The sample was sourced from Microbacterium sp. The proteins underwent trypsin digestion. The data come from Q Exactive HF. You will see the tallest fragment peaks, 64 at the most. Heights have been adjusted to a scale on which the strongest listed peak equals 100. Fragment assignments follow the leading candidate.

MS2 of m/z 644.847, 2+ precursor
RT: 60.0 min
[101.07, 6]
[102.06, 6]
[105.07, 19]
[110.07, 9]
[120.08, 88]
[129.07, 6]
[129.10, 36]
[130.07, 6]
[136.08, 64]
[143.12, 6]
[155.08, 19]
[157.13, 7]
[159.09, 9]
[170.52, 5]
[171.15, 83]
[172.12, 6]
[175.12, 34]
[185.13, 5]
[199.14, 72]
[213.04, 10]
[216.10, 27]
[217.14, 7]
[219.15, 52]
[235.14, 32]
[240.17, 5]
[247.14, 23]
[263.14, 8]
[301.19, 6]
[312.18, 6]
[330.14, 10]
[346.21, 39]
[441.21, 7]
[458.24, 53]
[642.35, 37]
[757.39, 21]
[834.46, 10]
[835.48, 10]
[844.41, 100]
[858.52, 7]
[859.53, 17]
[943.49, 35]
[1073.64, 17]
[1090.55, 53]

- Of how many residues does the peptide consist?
  Length: 12 residues.

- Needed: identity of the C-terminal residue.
  Arginine [R].

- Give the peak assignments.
  844.41: y8, 120.08: immonium F, 171.15: a2, 199.14: b2, 1090.55: y10, 458.24: y4, 219.15: internal VF-CO, 346.21: b3, 642.35: y6, 943.49: y9, 175.12: y1, 247.14: internal VF, 757.39: y7, 155.08: internal PG, 157.13: internal AI-CO, 441.21: y4-NH3, 102.06: immonium E, 185.13: internal AI

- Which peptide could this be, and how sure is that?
  VVFVSDAIPGER
Chance of being right: 0.99

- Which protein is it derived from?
  Class I SAM-dependent RNA methyltransferase (F6W70_15270, A0AAD3X3B6, Microbacterium maritypicum), residues 30 to 41; it is shared, with other genes numbering 3.

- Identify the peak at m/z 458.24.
  The signal at m/z 458.24 corresponds to y4, namely the last 4 residues (PGER), charge 1+.

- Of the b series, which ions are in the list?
  b2 and b3.